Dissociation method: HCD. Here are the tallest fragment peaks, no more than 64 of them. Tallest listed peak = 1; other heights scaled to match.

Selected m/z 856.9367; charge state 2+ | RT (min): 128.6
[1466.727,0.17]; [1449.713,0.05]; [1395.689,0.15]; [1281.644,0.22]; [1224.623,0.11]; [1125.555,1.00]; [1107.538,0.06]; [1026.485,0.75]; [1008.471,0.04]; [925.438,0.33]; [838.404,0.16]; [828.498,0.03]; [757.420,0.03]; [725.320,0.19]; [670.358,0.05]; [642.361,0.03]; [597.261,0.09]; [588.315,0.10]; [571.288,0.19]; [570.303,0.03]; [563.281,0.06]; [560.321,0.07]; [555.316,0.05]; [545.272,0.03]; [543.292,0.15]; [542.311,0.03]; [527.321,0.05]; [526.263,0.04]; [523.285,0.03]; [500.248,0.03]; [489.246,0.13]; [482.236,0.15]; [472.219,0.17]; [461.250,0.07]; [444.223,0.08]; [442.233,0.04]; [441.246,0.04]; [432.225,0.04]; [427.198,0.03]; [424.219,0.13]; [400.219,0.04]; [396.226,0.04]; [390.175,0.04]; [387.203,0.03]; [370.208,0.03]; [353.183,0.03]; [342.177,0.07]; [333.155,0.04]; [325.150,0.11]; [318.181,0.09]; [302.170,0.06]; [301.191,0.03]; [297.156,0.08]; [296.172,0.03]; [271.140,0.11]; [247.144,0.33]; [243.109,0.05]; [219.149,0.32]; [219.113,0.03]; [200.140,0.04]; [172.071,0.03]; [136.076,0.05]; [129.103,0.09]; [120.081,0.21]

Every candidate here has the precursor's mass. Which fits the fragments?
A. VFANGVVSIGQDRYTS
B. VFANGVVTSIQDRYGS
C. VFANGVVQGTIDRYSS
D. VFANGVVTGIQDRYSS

Select B (VFANGVVTSIQDRYGS). Matched b and y ion counts: 13 for A, 17 for B, 12 for C and 13 for D.

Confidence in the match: secure
Fragment annotation: y4 482.24, y5 597.26, y6 725.32, y7 838.40, y8 925.44, y9 1026.49, y10 1125.56, y10++ 563.28, y11 1224.62, y12 1281.64, y13 1395.69, y14 1466.73, b2 247.14, b3 318.18, b4 432.23, b5 489.25, b6 588.32, y9-H2O 1008.47, y10-H2O 1107.54, b5-NH3 472.22, b6-H2O 570.30, b6-NH3 571.29, b7-NH3 670.36, a2 219.15, a5 461.25, a6 560.32, internal-NG 172.07, internal-FA 219.11, internal-ANG 243.11, internal-NGV 271.14, internal-TSI 302.17, internal-FAN 333.16, internal-ANGV 342.18, internal-NGVV 370.21, internal-FANG 390.18, imm. F 120.08, imm. Y 136.08